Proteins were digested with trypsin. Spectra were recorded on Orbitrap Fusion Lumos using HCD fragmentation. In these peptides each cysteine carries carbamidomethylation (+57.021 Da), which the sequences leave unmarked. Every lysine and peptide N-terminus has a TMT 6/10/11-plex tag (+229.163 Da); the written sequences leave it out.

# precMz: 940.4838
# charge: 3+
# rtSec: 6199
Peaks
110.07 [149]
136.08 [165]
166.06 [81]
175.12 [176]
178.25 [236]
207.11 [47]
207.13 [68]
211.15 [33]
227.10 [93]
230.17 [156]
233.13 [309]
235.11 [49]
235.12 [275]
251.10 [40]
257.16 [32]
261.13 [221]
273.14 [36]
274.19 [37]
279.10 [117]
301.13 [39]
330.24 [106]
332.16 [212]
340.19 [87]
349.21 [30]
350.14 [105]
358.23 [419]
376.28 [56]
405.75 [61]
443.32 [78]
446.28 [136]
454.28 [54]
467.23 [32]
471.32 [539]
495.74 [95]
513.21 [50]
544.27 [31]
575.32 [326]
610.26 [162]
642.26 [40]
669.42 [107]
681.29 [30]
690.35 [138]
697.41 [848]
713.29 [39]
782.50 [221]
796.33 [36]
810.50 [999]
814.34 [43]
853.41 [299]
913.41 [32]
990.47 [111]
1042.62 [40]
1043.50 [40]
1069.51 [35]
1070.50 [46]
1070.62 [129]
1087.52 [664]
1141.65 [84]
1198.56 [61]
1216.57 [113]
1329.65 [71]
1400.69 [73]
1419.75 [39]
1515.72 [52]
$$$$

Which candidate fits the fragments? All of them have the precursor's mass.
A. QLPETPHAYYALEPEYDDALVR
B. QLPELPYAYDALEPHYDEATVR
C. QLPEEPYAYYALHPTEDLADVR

The answer is B.

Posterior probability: 99%
Fragment annotation: Imm-H at 110.07, Imm-Y at 136.08, y1 at 175.12, internal-YA-CO at 207.11, internal-PH-CO at 207.13, internal-LP at 211.15, internal-PE at 227.10, intact tag at 230.17, internal-PY-CO at 233.13, internal-YA at 235.11, internal-PH at 235.12, internal-YD-CO at 251.10, y2-NH3 at 257.16, internal-PY at 261.13, internal-HY-CO at 273.14, y2 at 274.19, internal-YD at 279.10, internal-HY at 301.13, a1 at 330.24, internal-PYA at 332.16, internal-LPE at 340.19, internal-AYD at 350.14, b1 at 358.23, a2 at 443.32, y4 at 446.28, b2 at 471.32, y8 2+ at 495.74, internal-PHYD at 513.21, y9 2+ at 544.27, y5 at 575.32, internal-PYAYD at 610.26, internal-PHYDE at 642.26, a4 at 669.42, internal-PYAYDA at 681.29, y6 at 690.35, b4 at 697.41, internal-PHYDEA at 713.29, a5 at 782.50, b5 at 810.50, y7 at 853.41, y8 at 990.47, a7 at 1042.62, y9-H2O at 1069.51, y9-NH3 at 1070.50, b7 at 1070.62, y9 at 1087.52, b8 at 1141.65, y10-H2O at 1198.56, y10 at 1216.57, y11 at 1329.65, y12 at 1400.69, b10 at 1419.75, y13 at 1515.72